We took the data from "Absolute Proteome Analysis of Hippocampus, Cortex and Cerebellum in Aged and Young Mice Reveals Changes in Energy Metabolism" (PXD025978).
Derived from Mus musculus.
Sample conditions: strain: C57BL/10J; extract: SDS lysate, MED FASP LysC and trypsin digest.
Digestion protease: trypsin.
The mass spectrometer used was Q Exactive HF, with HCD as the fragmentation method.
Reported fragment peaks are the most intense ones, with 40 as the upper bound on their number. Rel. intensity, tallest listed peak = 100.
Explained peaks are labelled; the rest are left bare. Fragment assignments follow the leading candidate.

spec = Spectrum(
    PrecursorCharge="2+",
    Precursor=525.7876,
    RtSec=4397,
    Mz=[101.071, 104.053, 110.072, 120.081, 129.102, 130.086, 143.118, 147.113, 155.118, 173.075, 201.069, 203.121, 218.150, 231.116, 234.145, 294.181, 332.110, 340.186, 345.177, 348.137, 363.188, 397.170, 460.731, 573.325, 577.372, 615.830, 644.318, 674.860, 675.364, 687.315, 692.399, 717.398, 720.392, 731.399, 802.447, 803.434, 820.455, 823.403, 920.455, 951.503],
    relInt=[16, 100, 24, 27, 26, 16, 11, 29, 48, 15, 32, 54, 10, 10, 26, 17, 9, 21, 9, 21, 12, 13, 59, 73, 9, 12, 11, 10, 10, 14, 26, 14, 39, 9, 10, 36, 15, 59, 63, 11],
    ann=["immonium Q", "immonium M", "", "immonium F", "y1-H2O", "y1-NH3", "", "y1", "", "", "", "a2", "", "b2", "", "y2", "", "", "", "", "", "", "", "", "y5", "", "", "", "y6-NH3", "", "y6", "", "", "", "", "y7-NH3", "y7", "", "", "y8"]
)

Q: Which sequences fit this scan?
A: VMQN(deam)GLLFK
Confidence: very high, 98%

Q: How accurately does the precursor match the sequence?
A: The error is +2.6 ppm relative to the theoretical m/z of 525.7863.

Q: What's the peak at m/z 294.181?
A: At m/z 294.181 the ion is y2, which denotes the last 2 residues (FK), charge 1+.

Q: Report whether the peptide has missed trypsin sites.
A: No.

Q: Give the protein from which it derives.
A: Glycerol-3-phosphate dehydrogenase 1-like protein (Gpd1l, Q3ULJ0), residues 172 to 180.